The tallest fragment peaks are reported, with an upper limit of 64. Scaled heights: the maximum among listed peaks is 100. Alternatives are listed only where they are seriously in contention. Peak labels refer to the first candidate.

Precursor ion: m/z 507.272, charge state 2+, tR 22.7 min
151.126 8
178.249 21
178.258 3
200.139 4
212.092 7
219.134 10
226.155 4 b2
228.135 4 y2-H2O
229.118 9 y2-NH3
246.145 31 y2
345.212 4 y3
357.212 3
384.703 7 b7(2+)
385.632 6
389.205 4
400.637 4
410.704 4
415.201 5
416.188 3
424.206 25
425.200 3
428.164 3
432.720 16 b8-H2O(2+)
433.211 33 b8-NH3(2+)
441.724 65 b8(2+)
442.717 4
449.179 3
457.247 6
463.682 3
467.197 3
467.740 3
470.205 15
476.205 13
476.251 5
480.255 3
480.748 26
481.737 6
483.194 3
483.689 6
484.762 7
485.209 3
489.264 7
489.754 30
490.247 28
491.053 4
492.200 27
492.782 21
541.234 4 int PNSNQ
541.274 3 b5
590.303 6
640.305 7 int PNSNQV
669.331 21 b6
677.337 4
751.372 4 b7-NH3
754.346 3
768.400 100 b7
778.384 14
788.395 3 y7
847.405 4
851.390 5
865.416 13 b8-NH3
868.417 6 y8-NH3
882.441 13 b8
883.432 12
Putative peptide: KPNSNQVNL
P(correct): 99%
Mods: none
Calculated monoisotopic mass: 1012.5302 Da
Bonds covered: 5 of 8
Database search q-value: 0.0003
From protein: Glutamate--cysteine ligase regulatory subunit (GCLM, P48507)
Species: Homo sapiens
Stretches of unproven order: K1-P2, N3-N5

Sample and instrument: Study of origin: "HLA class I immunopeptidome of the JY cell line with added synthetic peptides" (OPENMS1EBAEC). Sample species: Homo sapiens. Experimental condition: strain: JY cell line. Was there a digestion step? No, the peptides were measured without protease treatment. Fragmented using CID.